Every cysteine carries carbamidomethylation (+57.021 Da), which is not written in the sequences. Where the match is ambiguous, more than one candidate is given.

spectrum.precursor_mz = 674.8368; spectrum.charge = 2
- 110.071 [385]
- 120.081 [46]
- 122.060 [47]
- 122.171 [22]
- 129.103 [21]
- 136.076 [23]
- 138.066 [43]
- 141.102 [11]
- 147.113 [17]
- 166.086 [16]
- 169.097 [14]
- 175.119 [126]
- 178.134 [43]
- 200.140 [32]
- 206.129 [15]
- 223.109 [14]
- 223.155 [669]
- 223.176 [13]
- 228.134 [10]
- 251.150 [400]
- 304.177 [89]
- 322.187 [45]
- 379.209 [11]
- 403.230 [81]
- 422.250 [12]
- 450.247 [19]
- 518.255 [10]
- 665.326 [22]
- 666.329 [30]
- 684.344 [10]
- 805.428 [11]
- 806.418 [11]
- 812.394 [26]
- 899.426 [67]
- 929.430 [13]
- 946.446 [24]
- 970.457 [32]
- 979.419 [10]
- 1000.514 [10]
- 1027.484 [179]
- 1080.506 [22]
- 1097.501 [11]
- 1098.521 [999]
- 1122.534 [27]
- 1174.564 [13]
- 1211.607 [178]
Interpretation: HIAGASFFDIDR, high
PTMs: none
Molecular formula: C61H89N17O18
Bond coverage: 10 of 11
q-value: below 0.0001
Measured neutral mass: 1347.659 Da
Ions assigned:
110.071: immonium H
120.081: immonium F
175.119: y1
223.155: a2
251.150: b2
304.177: b3-H2O
322.187: b3
379.209: b4
403.230: y3
422.250: a5
450.247: b5
518.255: y4
665.326: y5
666.329: precursor-NH3 2+
684.344: b7
812.394: y6
899.426: y7
946.446: b9
970.457: y8
1027.484: y9
1080.506: y10-H2O
1098.521: y10
1211.607: y11

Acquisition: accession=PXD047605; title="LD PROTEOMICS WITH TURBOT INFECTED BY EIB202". The biological material was derived from Scophthalmus maximus. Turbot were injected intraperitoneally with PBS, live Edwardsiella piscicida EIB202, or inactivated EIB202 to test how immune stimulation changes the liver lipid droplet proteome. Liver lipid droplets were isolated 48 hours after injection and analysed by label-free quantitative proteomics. Experimental condition: material: liver lipid droplets; time: 48 hours post-injection; treatment: PBS injection (control). Proteolysis was carried out with trypsin. Mass spectrometer: Q Exactive HF. Fragmentation method: HCD.